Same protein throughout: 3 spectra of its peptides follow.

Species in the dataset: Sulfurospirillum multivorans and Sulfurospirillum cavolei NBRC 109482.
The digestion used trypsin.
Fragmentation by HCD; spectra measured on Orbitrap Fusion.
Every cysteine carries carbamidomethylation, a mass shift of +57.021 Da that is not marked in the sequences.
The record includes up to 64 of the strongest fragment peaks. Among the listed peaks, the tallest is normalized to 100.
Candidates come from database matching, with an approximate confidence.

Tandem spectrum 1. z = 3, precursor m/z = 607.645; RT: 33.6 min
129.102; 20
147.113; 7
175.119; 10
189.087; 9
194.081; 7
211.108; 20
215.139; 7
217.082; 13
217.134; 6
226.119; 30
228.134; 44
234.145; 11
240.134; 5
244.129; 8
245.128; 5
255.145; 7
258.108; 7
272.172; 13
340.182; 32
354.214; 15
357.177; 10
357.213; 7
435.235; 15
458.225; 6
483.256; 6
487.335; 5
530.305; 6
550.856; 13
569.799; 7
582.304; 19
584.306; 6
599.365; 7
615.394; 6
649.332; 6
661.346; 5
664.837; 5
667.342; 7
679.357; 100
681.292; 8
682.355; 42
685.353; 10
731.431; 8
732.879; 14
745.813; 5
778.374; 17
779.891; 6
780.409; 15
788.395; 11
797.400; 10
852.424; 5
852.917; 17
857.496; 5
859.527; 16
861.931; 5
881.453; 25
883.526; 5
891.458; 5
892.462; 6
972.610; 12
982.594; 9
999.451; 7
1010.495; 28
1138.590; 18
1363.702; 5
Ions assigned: 175.119 y1 | 272.172 y2 | 435.235 y3 | 582.304 y4 | 679.357 y5 | 340.182 y5(2+) | 780.409 y6 | 881.453 y7 | 1010.495 y8 | 1138.590 y9 | 569.799 y9(2+) | 1363.702 y11 | 682.355 y11(2+) | 732.879 y12(2+) | 797.400 y13(2+) | 228.134 b2 | 357.177 b3 | 458.225 b4 | 255.145 y2-17 | 788.395 y13-18(2+) | 852.424 y14-18(2+) | 852.917 y14-17(2+) | 211.108 b2-17 | 217.134 int(PF-28) | 226.119 int(PQ) | 245.128 int(PF) | 258.108 int(QE) | 354.214 int(PQK) | 483.256 int(PQKE) | 584.306 int(PQKET) | 685.353 int(PQKETT)
Candidate peptides: {"VQETPQKETTPFYPR": "99%"}
Likely also present: TRYEVEIANQQALKR, charge 3, m/z 607.00; its peaks: 487.335 y4 | 615.394 y5 | 649.332 b5 | 778.374 b6 | 857.496 y7 | 891.458 b7

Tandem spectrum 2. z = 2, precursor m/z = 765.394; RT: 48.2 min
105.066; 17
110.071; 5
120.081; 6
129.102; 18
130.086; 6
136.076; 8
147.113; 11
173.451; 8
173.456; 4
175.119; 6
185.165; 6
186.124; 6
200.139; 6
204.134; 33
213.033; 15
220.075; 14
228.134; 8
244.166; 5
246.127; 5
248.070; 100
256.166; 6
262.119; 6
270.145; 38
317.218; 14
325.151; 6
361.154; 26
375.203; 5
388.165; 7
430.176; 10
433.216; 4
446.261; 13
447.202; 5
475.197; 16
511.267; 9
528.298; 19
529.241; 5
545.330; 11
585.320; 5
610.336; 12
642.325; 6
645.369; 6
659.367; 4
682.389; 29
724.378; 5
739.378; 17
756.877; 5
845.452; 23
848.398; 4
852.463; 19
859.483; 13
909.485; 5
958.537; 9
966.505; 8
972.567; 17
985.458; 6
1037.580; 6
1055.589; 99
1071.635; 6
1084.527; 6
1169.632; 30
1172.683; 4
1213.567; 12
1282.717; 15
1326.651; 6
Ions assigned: 147.113 y1 | 204.134 y2 | 317.218 y3 | 446.261 y4 | 545.330 y5 | 682.389 y6 | 845.452 y7 | 958.537 y8 | 1055.589 y9 | 528.298 y9(2+) | 1169.632 y10 | 585.320 y10(2+) | 1282.717 y11 | 248.070 b2 | 361.154 b3 | 475.197 b4 | 848.398 b7 | 985.458 b8 | 1084.527 b9 | 1213.567 b10 | 1326.651 b11 | 129.102 y1-18 | 130.086 y1-17 | 186.124 y2-18 | 1037.580 y9-18 | 220.075 a2 | 447.202 a4 | 756.877 parent-17(2+) | 200.139 int(LN-28) | 228.134 int(LN) | 388.165 int(CLN) | 511.267 int(PLYH) | 529.241 int(YHVE) | 610.336 int(PLYHV) | 739.378 int(PLYHVE) | 110.071 imm H | 136.076 imm Y
Candidate peptides: {"SCLNPLYHVEIGK": "99%"}
Likely also present: GLSTTVLSLCPVKR, charge 2, m/z 765.94; its peaks: 175.119 y1 | 659.367 y5 | 859.483 y7 | 972.567 y8 | 1071.635 y9 | 1172.683 y10

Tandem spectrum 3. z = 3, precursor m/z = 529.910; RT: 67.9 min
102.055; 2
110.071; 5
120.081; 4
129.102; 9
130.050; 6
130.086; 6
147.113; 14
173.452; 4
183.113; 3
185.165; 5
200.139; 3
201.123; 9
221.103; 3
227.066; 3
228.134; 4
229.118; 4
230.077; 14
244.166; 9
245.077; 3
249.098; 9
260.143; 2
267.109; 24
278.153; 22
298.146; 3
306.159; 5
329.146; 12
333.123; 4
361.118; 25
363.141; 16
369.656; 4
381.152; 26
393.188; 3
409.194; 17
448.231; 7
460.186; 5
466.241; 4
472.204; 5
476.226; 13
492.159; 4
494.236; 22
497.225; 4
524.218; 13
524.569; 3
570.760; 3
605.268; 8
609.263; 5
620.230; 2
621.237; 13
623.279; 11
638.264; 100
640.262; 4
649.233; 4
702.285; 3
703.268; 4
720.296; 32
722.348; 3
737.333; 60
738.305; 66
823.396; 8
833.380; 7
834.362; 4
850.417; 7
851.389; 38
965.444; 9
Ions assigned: 147.113 y1 | 278.153 y2 | 409.194 y3 | 524.218 y4 | 638.264 y5 | 737.333 y6 | 850.417 y7 | 965.444 y8 | 267.109 b2 | 381.152 b3 | 494.236 b4 | 623.279 b5 | 738.305 b6 | 369.656 b6(2+) | 851.389 b7 | 129.102 y1-18 | 130.086 y1-17 | 260.143 y2-18 | 621.237 y5-17 | 249.098 b2-18 | 363.141 b3-18 | 476.226 b4-18 | 605.268 b5-18 | 720.296 b6-18 | 833.380 b7-18 | 834.362 b7-17 | 102.055 a1 | 466.241 a4 | 823.396 a7 | 200.139 int(NL-28) | 201.123 int(DL-28) | 227.066 int(ED-18) | 228.134 int(NL) | 229.118 int(DL) | 230.077 int(ND) | 245.077 int(ED) | 329.146 int(VND) | 361.118 int(NDM) | 460.186 int(VNDM) | 472.204 int(NLED) | 492.159 int(NDMM) | 110.071 imm H
Candidate peptides: {"EHNLEDLVNDMMK": "99%"}

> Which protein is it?
GDP-mannose 4,6-dehydratase (gmd, A0AA86APX6, Sulfurospirillum multivorans).

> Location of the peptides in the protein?
VQETPQKETTPFYPR (141-155), SCLNPLYHVEIGK (290-302), EHNLEDLVNDMMK (336-348).

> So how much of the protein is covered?
41 of 372 residues covered (11%).